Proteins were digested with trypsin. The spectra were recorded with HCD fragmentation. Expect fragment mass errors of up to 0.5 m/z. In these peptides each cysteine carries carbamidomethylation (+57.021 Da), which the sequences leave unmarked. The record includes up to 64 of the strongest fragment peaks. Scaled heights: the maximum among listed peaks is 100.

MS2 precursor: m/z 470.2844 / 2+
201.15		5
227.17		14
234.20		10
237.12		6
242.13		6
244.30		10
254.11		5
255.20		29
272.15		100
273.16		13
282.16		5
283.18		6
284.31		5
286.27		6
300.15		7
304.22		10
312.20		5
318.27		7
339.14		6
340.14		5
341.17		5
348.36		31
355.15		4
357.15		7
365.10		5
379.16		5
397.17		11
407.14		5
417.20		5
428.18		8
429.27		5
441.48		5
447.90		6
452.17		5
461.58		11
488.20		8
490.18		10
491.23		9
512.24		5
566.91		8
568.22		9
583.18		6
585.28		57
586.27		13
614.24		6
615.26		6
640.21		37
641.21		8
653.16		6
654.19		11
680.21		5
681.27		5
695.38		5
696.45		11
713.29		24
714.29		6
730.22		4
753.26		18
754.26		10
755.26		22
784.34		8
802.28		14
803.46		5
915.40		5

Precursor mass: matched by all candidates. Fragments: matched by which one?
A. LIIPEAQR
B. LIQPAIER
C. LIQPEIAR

(B)
The b and y ions that match come to 4 for A, 10 for B and 8 for C.

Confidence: high
Fragment annotation:
304.22 y2
417.20 y3
488.20 y4
585.28 y5
713.29 y6
357.15 y6(2+)
227.17 b2
355.15 b3
452.17 b4
568.22 y5-17
695.38 y6-18
348.36 y6-18(2+)
586.27 y5 iso1
714.29 y6 iso1